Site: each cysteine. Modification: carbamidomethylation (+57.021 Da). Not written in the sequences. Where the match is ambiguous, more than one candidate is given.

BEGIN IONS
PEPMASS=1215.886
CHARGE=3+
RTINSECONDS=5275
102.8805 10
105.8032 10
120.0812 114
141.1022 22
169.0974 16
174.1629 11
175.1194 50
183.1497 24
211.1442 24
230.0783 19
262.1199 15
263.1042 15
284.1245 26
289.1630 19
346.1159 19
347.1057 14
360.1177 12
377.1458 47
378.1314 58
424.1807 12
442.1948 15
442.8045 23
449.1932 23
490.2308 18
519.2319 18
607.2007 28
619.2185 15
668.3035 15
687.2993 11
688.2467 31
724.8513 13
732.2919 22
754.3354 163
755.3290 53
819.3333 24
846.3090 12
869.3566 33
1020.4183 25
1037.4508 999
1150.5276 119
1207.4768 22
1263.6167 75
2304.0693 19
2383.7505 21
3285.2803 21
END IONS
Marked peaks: 175.1194 y1, 289.1630 y2, 449.1932 y3, 754.3354 y6, 869.3566 y7, 1037.4508 y9, 519.2319 y9^2, 1150.5276 y10, 1263.6167 y11, 732.2919 b7, 819.3333 b8, 1207.4768 b11, 1020.4183 y9-NH3, 141.1022 int. PA-CO, 169.0974 int. PA, 183.1497 int. PI-CO, 211.1442 int. PI, 230.0783 int. ND, 262.1199 int. FN, 263.1042 int. DF, 284.1245 int. PAD, 347.1057 int. ADC, 377.1458 int. FND, 378.1314 int. DFD, 442.1948 int. PADSA, 490.2308 int. LFND, 120.0812 Imm-F
Proposed sequence: ISADCGQSWSDPILFNDFDDVLIPADSAFCNR
Confidence in the match: probable, 90%
Monoisotopic mass: 3644.6188 Da | Matched intensity: 86% | Cleavages seen: 11 of 31 | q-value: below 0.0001 | Protein match: exo-alpha-sialidase (FUT82_13880, A0AAE6M7P1) | Protein positions: 61-92

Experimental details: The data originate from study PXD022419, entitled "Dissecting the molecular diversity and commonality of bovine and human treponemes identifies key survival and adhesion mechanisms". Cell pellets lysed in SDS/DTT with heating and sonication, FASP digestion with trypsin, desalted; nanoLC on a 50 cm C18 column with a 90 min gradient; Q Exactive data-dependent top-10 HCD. Experimental condition: material: cell pellet. Peptides were generated by digestion with trypsin. Instrument used: Q Exactive.